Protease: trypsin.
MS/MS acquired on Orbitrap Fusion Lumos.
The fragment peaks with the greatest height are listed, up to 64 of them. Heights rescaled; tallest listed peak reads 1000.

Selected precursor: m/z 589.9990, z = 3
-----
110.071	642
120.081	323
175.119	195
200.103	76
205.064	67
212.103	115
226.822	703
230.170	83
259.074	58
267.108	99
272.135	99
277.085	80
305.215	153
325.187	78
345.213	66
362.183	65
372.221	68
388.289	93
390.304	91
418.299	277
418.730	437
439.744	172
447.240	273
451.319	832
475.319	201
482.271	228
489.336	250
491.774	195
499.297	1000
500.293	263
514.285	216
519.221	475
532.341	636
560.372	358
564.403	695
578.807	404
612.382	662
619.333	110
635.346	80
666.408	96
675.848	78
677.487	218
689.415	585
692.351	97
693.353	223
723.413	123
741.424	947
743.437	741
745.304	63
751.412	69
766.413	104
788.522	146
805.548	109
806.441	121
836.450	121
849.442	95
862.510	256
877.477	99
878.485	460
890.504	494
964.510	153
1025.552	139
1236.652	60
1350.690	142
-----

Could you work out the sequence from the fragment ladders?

The precursor is at m/z 589.9990, its charge is 3+, and its neutral mass is 1766.975 Da.

y ladder from the C-terminus, baseline water + proton = 19.018:
y1 175.119: +156.101 = R
y 499.297: +324.178 = a gap of unknown composition
y 612.382: +113.085 = L/I
y 741.424: +129.042 = E
y 878.485: +137.061 = H
y 1025.552: +147.067 = F
y 1236.652: +211.100 = a gap (could be N + P, in either order)
y 1350.690: +114.038 = a gap consistent with N, or G + G
From the last y ion to the intact peptide (MH+): 417.29 = L/I with the terminal +304.21

With a proton (1.007) as the starting point, the b ladder from the N-terminus reads:
b1 418.299: +417.292 = L/I with the terminal +304.21
b2 475.319: +57.020 = G
b3 532.341: +57.022 = G
b5 743.437: +211.096 = a gap (could be N + P, in either order)
b6 890.504: +147.067 = F

Combined: (+304.21)-LGG<gap 211.096>FHEL<gap 324.178>R. These steps give only the mass of each gap. Leu and Ile weigh the same, so both are written L.

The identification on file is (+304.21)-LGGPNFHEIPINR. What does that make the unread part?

The gap of 211.096 is PN, calculated 211.096.
The gap of 324.178 is PIN, calculated 324.180.
Its calculated mass is 1766.975 Da, and the precursor gives 1766.975.

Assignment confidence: very high
Fragment annotation: imm H at 110.071, imm F at 120.081, y1 at 175.119, int(PN) at 212.103, int(HE) at 267.108, y2-NH3 at 272.135, cleaved tag at 305.215, int(PIN) at 325.187, a1 at 390.304, b1 at 418.299, y7(2+) at 439.744, b2 at 475.319, y4-NH3 at 482.271, y4 at 499.297, b7(2+) at 514.285, b3 at 532.341, b8(2+) at 578.807, y5 at 612.382, b9(2+) at 635.346, y12(2+) at 675.848, y6-H2O at 723.413, y6 at 741.424, b5 at 743.437, a6 at 862.510, y7 at 878.485, b6 at 890.504, y8 at 1025.552, y10 at 1236.652, y12 at 1350.690